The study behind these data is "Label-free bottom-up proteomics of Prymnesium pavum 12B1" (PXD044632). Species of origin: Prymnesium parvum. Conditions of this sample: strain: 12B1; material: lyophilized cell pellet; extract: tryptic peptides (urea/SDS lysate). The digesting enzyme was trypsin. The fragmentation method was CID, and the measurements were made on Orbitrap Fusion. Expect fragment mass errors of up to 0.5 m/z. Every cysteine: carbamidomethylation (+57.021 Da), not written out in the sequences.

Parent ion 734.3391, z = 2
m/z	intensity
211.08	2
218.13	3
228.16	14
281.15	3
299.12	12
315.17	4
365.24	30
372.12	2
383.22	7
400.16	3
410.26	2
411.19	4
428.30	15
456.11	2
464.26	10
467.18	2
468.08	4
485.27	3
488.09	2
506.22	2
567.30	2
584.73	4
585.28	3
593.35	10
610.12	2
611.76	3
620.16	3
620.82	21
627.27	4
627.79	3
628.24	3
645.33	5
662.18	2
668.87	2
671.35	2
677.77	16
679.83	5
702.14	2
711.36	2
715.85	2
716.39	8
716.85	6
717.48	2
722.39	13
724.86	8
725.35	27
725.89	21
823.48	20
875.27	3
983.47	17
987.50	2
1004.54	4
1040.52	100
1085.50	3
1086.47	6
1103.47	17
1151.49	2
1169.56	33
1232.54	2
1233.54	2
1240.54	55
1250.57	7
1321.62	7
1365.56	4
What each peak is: {"y2 +AK": 218.13, "y3 +F": 365.24, "y4 +V": 464.26, "y5 +E": 593.35, "y6 +E": 722.39, "y7 +T": 823.48, "y8 +C": 983.47, "y9 +G": 1040.52, "y10 +E": 1169.56, "y10++": 585.28, "y11 +A": 1240.54, "y11++": 620.82, "y12++ +N": 677.77, "b2 +IN": 228.16, "b3 +A": 299.12, "b4 +E": 428.30, "b5 +G": 485.27, "b6 +C": 645.33, "b8 +TE": 875.27, "b9 +E": 1004.54, "b10 +V": 1103.47, "b11 +F": 1250.57, "b12 +A": 1321.62, "y10-H2O": 1151.49, "y11-H2O++": 611.76, "b2-NH3": 211.08, "b3-H2O": 281.15, "b4-H2O": 410.26, "b4-NH3": 411.19, "b6-H2O": 627.27, "b10-H2O": 1085.50, "b10-NH3": 1086.47, "b11-H2O": 1232.54, "b11-NH3": 1233.54, "a4": 400.16, "parent-H2O++": 725.35}
Leading candidate: INAEGCTEEVFAK (0.99)
Chemical formula: C62H98N16O23S
Calculated monoisotopic mass: 1466.6711 Da
Cleavages seen: 12 of 12
Protein match: Peptidyl-prolyl cis-trans isomerase (AB1Y20_013902, A0AB34IHT3)
Taxon: Prymnesium parvum
Measured neutral mass: 1466.664 Da